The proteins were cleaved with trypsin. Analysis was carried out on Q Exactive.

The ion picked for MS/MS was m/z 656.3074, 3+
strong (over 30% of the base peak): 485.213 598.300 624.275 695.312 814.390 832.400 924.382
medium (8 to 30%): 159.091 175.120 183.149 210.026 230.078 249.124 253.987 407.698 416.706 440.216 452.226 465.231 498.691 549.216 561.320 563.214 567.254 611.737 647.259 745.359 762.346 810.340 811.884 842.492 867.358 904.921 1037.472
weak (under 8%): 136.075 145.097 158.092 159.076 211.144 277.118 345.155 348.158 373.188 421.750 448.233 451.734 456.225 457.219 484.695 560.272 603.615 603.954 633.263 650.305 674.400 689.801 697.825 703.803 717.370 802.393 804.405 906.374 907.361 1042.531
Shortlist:
1. SAWVENAAEEPALIAAMR with a potassium ion in place of a proton (+37.956 Da); the site is not settled, 40%
2. none of these, 60%
Measured neutral mass: 1965.900 Da
Identified fragments: 175.120 [y1], 448.233 [y4], 561.320 [y5], 674.400 [y6], 842.492 [y8], 421.750 [y8^2], 697.825 [y13^2], 762.346 [y14^2], 811.884 [y15^2], 904.921 [y16^2], 603.615 [y16^3], 159.076 [b2], 345.155 [b3], 158.092 [y1-17], 650.305 [parent-18^3], 159.091 [W immonium], 603.954 [y16^3 M+1]